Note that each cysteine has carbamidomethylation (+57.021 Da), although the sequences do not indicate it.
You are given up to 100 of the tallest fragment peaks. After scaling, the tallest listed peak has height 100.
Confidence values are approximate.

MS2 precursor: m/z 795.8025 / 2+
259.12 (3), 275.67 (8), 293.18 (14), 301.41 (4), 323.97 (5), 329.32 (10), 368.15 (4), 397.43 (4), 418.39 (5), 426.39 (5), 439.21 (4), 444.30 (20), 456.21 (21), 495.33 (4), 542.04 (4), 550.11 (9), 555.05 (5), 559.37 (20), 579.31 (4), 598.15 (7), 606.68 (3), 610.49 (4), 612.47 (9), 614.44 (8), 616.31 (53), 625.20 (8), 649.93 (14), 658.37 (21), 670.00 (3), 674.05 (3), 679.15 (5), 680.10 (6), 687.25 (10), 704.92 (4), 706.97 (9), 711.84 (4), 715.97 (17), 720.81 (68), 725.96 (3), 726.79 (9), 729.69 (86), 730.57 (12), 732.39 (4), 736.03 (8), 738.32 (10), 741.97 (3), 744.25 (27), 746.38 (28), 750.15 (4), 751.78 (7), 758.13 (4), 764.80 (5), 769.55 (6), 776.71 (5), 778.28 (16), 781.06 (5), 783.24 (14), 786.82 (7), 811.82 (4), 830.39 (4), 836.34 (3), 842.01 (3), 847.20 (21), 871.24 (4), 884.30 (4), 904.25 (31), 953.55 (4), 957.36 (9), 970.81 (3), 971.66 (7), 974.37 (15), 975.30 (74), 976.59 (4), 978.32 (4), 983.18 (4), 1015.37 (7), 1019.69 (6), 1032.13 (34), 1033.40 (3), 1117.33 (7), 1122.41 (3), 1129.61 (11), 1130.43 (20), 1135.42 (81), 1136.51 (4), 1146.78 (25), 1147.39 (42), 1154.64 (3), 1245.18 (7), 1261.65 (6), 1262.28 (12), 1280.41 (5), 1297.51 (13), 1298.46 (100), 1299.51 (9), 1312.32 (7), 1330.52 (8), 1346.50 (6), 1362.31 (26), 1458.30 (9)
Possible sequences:
#1 KVTDN[Deamidated]GQCACYCN	likely
#2 KVTDNGQ[Deamidated]CACYCN	long shot
These differ only in where the modification sits.
Protein match: Spider silk-constituting element SpiCE-NMa2A1 (SpiCE-NMa2A1, A0A8X6UPN3); Organism: Nephila pilipes; Precursor neutral mass: 1589.590 Da
Ion assignments, taking the likeliest candidate:
293.18: y2
329.32: b3
439.21: y3-NH3
444.30: b4
456.21: y3
559.37: b5
616.31: b6 or y4
649.93: b11²⁺
687.25: y5
729.69: b12²⁺
744.25: b7
847.20: y6
904.25: b8
957.36: b9-H2O
975.30: y7
1015.37: y8-NH3
1032.13: y8
1117.33: b10-H2O
1135.42: b10
1136.51: b10 isotope
1147.39: y9
1262.28: y10
1280.41: b11-H2O
1298.46: b11
1299.51: b11 isotope
1458.30: b12

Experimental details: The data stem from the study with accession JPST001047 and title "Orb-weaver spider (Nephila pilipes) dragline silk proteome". The sample was taken from Nephila pilipes. Proteomic characterisation of dragline silk from the orb-weaver spider Nephila pilipes. Three silk samples were each analysed in three repeated injections; there are no experimental groups. Sample details: material: dragline silk. Protein digestion was performed with trypsin. What were the spectra measured on? LTQ Orbitrap. The fragment scans are low resolution (about ±0.5 m/z).